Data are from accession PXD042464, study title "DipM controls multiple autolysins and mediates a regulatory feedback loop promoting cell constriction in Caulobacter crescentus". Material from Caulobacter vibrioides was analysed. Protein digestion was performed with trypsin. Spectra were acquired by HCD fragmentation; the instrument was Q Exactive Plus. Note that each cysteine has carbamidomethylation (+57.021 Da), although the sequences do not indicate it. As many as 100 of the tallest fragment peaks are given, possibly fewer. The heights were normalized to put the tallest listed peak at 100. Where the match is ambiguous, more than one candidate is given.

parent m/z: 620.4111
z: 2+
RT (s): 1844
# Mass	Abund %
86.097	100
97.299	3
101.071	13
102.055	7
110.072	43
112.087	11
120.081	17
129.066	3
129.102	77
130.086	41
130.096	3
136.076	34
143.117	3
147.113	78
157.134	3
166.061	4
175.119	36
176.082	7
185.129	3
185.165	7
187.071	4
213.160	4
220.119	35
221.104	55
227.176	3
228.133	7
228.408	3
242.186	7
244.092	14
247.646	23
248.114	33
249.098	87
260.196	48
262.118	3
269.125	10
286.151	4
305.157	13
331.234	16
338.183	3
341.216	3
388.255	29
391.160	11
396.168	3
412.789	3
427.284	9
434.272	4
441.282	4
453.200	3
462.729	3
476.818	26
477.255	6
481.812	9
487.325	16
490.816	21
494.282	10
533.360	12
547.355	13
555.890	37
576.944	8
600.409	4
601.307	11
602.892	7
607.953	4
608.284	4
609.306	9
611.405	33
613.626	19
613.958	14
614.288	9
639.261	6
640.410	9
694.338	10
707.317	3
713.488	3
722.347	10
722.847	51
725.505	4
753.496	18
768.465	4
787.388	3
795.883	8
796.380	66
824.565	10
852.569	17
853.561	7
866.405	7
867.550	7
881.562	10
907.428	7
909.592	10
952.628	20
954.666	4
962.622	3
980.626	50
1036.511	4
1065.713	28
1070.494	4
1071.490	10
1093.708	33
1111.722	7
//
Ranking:
- ERKLLIVGALK	99%
Mods: none | Chemical formula: C57H106N16O14 | Monoisotopic mass: 1238.8074 Da | Share of listed intensity explained: 47% | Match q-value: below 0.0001 | From protein: Soluble lytic murein transglycosylase SdpA (sdpA, A0A0H3C7P1) | Position in protein: 306-316 | Protein's organism: Caulobacter vibrioides | Neutral mass: 1238.808 Da | Order taken from the database: K3-L4
Explained peaks: 147.113 y1 | 260.196 y2 | 331.234 y3 | 388.255 y4 | 487.325 y5 | 600.409 y6 | 713.488 y7 | 954.666 y9 | 555.890 y10^2+ | 286.151 b2 | 640.410 b5 | 753.496 b6 | 852.569 b7 | 909.592 b8 | 980.626 b9 | 490.816 b9^2+ | 1093.708 b10 | 547.355 b10^2+ | 129.102 y1-H2O | 130.086 y1-NH3 | 242.186 y2-H2O | 269.125 b2-NH3 | 962.622 b9-H2O | 481.812 b9-H2O^2+ | 102.055 a1 | 725.505 a6 | 952.628 a9 | 1065.713 a10 | 611.405 p-H2O^2+ | 228.133 int. VGA | 341.216 int. IVGA | 86.097 immonium L/I | 112.087 immonium R-NH3